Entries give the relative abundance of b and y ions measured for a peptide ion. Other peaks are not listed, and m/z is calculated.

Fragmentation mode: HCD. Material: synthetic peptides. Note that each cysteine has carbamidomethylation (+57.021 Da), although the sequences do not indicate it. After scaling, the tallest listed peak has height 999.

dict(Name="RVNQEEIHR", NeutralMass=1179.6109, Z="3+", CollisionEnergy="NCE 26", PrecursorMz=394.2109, peaks={
    156.593: (150, "y2^2"),
    175.119: (370, "y1"),
    213.135: (200, "y3^2"),
    249.643: (50, "b4^2"),
    256.177: (180, "b2"),
    312.178: (719, "y2"),
    314.164: (40, "b5^2"),
    370.220: (569, "b3"),
    425.262: (859, "y3"),
    498.278: (759, "b4"),
    554.305: (999, "y4"),
    627.321: (500, "b5"),
    683.347: (250, "y5"),
    756.363: (430, "b6"),
    869.448: (40, "b7")
})

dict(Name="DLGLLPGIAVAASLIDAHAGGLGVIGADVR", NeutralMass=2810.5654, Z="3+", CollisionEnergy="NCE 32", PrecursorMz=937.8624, peaks={
    175.119: (60, "y1"),
    229.118: (210, "b2"),
    274.187: (430, "y2"),
    286.140: (999, "b3"),
    389.214: (30, "y3"),
    399.224: (639, "b4"),
    450.269: (10, "y9^2"),
    512.308: (150, "b5"),
    517.273: (80, "y5"),
    609.361: (10, "b6"),
    611.339: (20, "y13^2"),
    630.357: (50, "y6"),
    646.857: (10, "y14^2"),
    666.382: (10, "b7"),
    729.425: (10, "y7"),
    779.466: (10, "b8"),
    786.447: (50, "y8"),
    860.971: (20, "y18^2"),
    896.489: (30, "y19^2"),
    932.008: (40, "y20^2"),
    956.552: (20, "y10"),
    981.542: (30, "y21^2"),
    1013.574: (80, "y11"),
    1017.061: (30, "y22^2"),
    1084.611: (80, "y12"),
    1221.670: (50, "y13"),
    1292.707: (60, "y14"),
    1407.734: (50, "y15"),
    1520.818: (30, "y16"),
    1720.934: (20, "y18"),
    1863.008: (10, "y20")
})

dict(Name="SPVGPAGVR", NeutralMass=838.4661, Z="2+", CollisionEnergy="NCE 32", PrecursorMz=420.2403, peaks={
    175.119: (60, "y1"),
    185.092: (310, "b2"),
    250.153: (90, "y5^2"),
    278.664: (20, "y6^2"),
    284.160: (60, "b3"),
    331.209: (30, "y3"),
    341.182: (50, "b4"),
    376.724: (150, "y8^2"),
    402.246: (40, "y4"),
    499.299: (290, "y5"),
    556.320: (999, "y6"),
    655.389: (400, "y7"),
    665.362: (20, "b8"),
    752.441: (20, "y8")
})

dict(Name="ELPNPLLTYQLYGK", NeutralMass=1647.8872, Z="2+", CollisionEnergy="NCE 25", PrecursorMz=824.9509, peaks={
    204.134: (50, "y2"),
    243.134: (40, "b2"),
    367.198: (40, "y3"),
    454.230: (10, "b4"),
    480.282: (20, "y4"),
    598.340: (160, "y10^2"),
    608.340: (20, "y5"),
    655.361: (30, "y11^2"),
    703.888: (999, "y12^2"),
    760.430: (20, "y13^2"),
    771.404: (50, "y6"),
    777.451: (10, "b7"),
    872.451: (150, "y7"),
    985.535: (110, "y8"),
    1098.619: (30, "y9"),
    1195.672: (380, "y10"),
    1309.715: (30, "y11"),
    1406.768: (90, "y12")
})